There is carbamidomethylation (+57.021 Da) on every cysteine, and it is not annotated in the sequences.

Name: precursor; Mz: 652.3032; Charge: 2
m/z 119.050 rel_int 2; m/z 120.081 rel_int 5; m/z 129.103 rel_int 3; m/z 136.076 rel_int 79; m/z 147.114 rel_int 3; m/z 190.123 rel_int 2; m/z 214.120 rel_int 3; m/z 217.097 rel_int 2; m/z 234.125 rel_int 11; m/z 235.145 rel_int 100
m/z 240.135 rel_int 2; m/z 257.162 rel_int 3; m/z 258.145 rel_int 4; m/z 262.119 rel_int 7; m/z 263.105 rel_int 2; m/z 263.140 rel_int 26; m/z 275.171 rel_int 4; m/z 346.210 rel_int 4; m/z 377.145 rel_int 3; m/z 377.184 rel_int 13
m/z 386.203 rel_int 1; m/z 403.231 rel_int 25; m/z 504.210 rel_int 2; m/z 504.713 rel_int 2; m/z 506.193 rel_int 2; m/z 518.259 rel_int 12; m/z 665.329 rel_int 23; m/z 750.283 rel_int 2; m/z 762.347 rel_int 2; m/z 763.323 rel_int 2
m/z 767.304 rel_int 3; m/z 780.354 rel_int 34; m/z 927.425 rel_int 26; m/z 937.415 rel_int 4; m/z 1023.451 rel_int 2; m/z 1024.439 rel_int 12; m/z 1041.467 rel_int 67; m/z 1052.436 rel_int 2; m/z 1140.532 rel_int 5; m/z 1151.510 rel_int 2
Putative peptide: YVNFDFDGAQK - very strong, 99%
Chemical formula: C60H82N14O19
Calculated monoisotopic mass: 1302.5881 Da
Bond coverage: 10 of 10
Observed mass: 1302.592 Da
Order not fixed by the main ion series: none
Interpreted peaks:
120.081	Imm-F
129.103	y1-H2O
136.076	Imm-Y
147.114	y1
214.120	internal VN
234.125	internal NF-CO
235.145	a2
257.162	y2-H2O
258.145	y2-NH3
262.119	internal NF
263.105	internal FD
263.140	b2
275.171	y2
346.210	y3
377.145	internal NFD
377.184	b3
386.203	y4-NH3
403.231	y4
518.259	y5
665.329	y6
762.347	y7-H2O
763.323	y7-NH3
780.354	y7
927.425	y8
1023.451	y9-H2O
1024.439	y9-NH3
1041.467	y9
1140.532	y10

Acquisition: The sample comes from Homo sapiens. The method of fragmentation was HCD.